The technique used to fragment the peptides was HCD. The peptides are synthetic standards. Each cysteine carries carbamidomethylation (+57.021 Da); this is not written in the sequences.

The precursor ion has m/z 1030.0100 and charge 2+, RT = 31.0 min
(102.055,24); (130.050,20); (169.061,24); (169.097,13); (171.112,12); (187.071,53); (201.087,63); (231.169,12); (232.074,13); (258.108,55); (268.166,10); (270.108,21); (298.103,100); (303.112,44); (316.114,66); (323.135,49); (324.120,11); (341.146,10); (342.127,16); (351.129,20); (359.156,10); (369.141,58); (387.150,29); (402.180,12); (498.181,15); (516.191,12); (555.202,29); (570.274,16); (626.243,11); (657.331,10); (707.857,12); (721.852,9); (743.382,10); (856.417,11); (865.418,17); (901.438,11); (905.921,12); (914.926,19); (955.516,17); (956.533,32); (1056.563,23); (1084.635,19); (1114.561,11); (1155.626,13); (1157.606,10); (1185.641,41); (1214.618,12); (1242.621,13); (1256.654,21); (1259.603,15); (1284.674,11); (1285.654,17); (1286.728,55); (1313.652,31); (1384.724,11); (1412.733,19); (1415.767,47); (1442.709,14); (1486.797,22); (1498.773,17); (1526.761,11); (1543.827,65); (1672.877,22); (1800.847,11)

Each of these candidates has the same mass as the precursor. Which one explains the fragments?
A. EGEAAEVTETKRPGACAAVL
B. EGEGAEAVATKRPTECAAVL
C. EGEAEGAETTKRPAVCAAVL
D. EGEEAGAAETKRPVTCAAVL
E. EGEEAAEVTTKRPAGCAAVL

C fits best. b and y ions matched: 7 for A, 7 for B, 15 for C, 9 for D and 7 for E.

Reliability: 99%
What each peak is: 102.055 a1, 169.061 b2-H2O, 169.097 int(PA), 171.112 int(AV), 187.071 b2, 201.087 int(EA), 231.169 y2, 232.074 int(CA), 258.108 int(GEA), 268.166 int(PAV), 298.103 b3-H2O, 303.112 int(CAA), 316.114 b3, 359.156 a4, 369.141 b4-H2O, 387.150 b4, 402.180 int(AVCA), 498.181 b5-H2O, 516.191 b5, 555.202 b6-H2O, 570.274 int(PAVCAA), 626.243 b7-H2O, 905.921 b18-H2O^2+, 914.926 b18^2+, 956.533 y9, 1084.635 y10, 1259.603 b12, 1286.728 y12, 1415.767 y13, 1486.797 y14, 1526.761 b15, 1543.827 y15, 1672.877 y16